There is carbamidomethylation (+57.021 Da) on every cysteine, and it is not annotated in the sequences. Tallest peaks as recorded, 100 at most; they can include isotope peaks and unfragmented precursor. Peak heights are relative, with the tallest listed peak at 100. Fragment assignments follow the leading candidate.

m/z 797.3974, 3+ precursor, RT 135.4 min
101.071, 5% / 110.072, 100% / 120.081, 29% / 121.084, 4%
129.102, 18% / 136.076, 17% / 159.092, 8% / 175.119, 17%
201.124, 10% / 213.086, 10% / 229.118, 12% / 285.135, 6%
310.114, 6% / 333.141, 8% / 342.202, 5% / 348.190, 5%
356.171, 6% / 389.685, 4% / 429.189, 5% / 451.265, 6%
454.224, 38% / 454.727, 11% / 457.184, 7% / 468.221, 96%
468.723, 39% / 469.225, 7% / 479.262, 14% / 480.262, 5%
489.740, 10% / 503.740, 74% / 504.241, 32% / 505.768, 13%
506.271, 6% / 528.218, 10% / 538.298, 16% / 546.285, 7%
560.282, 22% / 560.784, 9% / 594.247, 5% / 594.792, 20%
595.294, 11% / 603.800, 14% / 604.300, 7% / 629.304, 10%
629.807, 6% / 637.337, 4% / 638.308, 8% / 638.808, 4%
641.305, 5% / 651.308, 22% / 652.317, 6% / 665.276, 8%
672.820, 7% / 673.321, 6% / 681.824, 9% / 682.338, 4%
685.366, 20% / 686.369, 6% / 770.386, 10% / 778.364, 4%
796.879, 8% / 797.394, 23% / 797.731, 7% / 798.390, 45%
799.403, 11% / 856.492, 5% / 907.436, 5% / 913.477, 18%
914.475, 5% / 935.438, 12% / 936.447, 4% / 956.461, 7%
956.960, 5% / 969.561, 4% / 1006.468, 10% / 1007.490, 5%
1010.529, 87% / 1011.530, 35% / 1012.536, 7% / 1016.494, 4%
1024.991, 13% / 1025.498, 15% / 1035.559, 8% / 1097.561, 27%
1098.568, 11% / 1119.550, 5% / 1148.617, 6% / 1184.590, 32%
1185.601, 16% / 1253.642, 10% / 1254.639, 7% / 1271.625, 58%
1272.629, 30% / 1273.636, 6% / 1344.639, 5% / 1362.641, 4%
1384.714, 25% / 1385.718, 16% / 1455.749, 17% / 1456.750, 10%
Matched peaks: 110.072 -> immonium H, 120.081 -> immonium F, 121.084 -> immonium F iso1, 136.076 -> immonium Y, 175.119 -> y1, 201.124 -> a2, 213.086 -> internal PD, 229.118 -> b2, 285.135 -> internal FH, 310.114 -> internal HGD, 342.202 -> b3, 348.190 -> internal LFS, 356.171 -> internal FHA, 451.265 -> y3, 457.184 -> internal HGDF, 468.221 -> b8++, 468.723 -> b8++ iso1, 469.225 -> b8++ iso2, 479.262 -> b4, 480.262 -> b4 iso1, 503.740 -> b9++, 504.241 -> b9++ iso1, 505.768 -> y8++, 506.271 -> y8++ iso1, 538.298 -> y4, 560.282 -> b10++, 560.784 -> b10++ iso1, 594.792 -> b11-H2O++, 595.294 -> b11-H2O++ iso1, 603.800 -> b11++, 604.300 -> b11++ iso1, 638.308 -> b12-H2O++, 638.808 -> b12-H2O++ iso1, 651.308 -> b6, 652.317 -> b6 iso1, 681.824 -> b13-H2O++, 685.366 -> y5, 686.369 -> y5 iso1, 797.394 -> prec+++, 797.731 -> prec+++ iso1, 907.436 -> a8, 913.477 -> y7, 914.475 -> y7 iso1, 935.438 -> b8, 936.447 -> b8 iso1, 956.461 -> y17++, 956.960 -> y17++ iso1, 1006.468 -> b9, 1010.529 -> y8, 1011.530 -> y8 iso1, 1012.536 -> y8 iso2, 1024.991 -> y18++, 1025.498 -> y18++ iso1, 1097.561 -> y9, 1098.568 -> y9 iso1, 1119.550 -> b10, 1184.590 -> y10, 1185.601 -> y10 iso1, 1271.625 -> y11, 1272.629 -> y11 iso1, 1273.636 -> y11 iso2, 1362.641 -> b13-H2O, 1384.714 -> y12, 1385.718 -> y12 iso1, 1455.749 -> y13, 1456.750 -> y13 iso1
Best hit: (+27.99)-SLLHGDFHALSSSPDLFSYIR [0.80] or S(+27.99)LLHGDFHALSSSPDLFSYIR [0.05]
Protein: Amino acid transporter heavy chain SLC3A2 (Slc3a2, P10852); Location: 428-448; Measured neutral mass: 2389.170 Da

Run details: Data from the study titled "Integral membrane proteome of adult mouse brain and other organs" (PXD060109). The biological source of the sample is Mus musculus. Sample details: genotype: wild type; material: kidney; extract: integral membrane fraction (carbonate-extracted); time: adult. Proteins were subjected to digestion with trypsin.